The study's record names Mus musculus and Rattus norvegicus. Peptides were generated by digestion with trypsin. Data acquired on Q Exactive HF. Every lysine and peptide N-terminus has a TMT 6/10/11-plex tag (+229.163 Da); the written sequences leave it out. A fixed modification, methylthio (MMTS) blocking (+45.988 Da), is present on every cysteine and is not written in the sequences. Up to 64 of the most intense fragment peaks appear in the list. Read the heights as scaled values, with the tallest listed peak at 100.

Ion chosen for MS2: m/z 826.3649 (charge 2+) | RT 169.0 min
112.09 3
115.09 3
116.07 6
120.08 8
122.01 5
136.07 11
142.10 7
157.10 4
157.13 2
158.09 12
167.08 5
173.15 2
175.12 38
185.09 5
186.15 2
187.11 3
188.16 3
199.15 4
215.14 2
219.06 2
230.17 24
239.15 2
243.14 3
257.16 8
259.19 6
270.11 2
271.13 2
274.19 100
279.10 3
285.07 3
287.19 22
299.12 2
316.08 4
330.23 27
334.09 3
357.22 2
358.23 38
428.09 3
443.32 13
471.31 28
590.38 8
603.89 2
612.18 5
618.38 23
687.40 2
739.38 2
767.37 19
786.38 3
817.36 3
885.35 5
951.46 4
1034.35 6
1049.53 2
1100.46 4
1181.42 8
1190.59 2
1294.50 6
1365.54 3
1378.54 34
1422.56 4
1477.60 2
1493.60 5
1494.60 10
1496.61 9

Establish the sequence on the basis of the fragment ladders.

With a charge of 2+, the precursor at m/z 826.3649 amounts to 1650.715 Da as a neutral molecule.

y-ion series, C-terminus onward, starting at 19.018 (water plus a proton):
y1 175.12: +156.10 = R
y2 274.19: +99.07 = V
y(n) 885.35: +611.16 = an open gap
y(n) 1034.35: +149.00 = C(+45.99)
y(n) 1181.42: +147.07 = F
y(n) 1294.50: +113.08 = L/I
y(n) 1365.54: +71.04 = A
End of the y ladder to MH+: 286.18 = G with the terminal +229.16

From a start of one proton (1.007), the b ions read from the N-terminal end:
b1 287.19: +286.18 = G with the terminal +229.16
b2 358.23: +71.04 = A
b3 471.31: +113.08 = L/I
b4 618.38: +147.07 = F
b5 767.37: +148.99 = C(+45.99)
b7 951.46: +184.09 = perhaps P + S (order unknown)
b8 1100.46: +149.00 = C(+45.99)
b10 1378.54: +278.08 = perhaps D + Y, or M + M(+15.99) (order unknown)
b11 1477.60: +99.06 = V
Final b -> MH+ less water: 156.11 = R

Reading, N- to C-terminus: GALFC[184.09 Da]C[278.08 Da]VR (unresolved stretches are given as masses). L is written for L/I.

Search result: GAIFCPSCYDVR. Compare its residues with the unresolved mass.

184.09: PS, 184.085 by calculation
278.08: YD, 278.090 by calculation
Calculated mass 1650.723 Da; observed 1650.715 Da.

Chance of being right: 99%
Explained peaks: 274.19 [y2], 358.23 [b2], 175.12 [y1], 1378.54 [b10], 471.31 [b3], 330.23 [a2], 230.17 [intact tag], 618.38 [b4], 287.19 [b1], 767.37 [b5], 443.32 [a3], 158.09 [y1-NH3], 136.07 [Y immonium], 120.08 [F immonium], 257.16 [y2-NH3], 590.38 [a4], 1181.42 [y9], 259.19 [a1], 1034.35 [y8], 1294.50 [y10], 167.08 [int. PS-H2O], 885.35 [y7], 185.09 [int. PS], 612.18 [int. PSCYD], 316.08 [int. CPS-H2O], 951.46 [b7], 157.10 [int. PS-CO], 1100.46 [b8], 112.09 [R-NH3 immonium], 817.36 [precursor-H2O++], 428.09 [int. CYD], 1365.54 [y11], 334.09 [int. CPS], 279.10 [int. YD], 739.38 [a5], 1477.60 [b11]